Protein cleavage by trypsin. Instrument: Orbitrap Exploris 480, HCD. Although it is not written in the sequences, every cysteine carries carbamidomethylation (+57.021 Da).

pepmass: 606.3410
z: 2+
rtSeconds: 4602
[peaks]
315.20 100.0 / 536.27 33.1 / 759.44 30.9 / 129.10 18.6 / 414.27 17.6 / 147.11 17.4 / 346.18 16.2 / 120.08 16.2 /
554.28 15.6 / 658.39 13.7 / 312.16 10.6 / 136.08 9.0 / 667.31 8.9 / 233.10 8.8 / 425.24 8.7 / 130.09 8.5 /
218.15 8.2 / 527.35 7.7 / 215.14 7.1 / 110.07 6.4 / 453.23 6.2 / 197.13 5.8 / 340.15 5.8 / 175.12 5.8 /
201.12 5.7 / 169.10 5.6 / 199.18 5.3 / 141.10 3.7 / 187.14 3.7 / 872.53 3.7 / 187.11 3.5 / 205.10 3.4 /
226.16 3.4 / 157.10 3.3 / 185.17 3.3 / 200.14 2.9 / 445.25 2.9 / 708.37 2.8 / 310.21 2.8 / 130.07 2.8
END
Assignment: [-17.0265]-QDIITMLVPAK (prob. 0.99)
PTMs: cyclisation to pyroglutamate on the N-terminus
Elemental formula: C55H94N12O16S
Order taken from the database: Q1-I3
Assigned peaks: 315.20 -> y(3); 536.27 -> b(5)-H2O; 759.44 -> y(7); 129.10 -> y(1)-H2O; 414.27 -> y(4); 147.11 -> y(1); 346.18 -> int. ITM; 554.28 -> b(5); 658.39 -> y(6); 312.16 -> a(3); 667.31 -> b(6)-H2O; 233.10 -> int. TM; 425.24 -> a(4); 130.09 -> y(1)-NH3; 218.15 -> y(2); 527.35 -> y(5); 215.14 -> int. IT; 453.23 -> b(4); 197.13 -> int. VP; 340.15 -> b(3); 201.12 -> y(2)-NH3; 169.10 -> int. PA; 141.10 -> int. PA-CO; 187.14 -> int. IT-CO; 872.53 -> y(8); 205.10 -> int. TM-CO; 200.14 -> y(2)-H2O; 445.25 -> int. TMLV; 310.21 -> int. LVP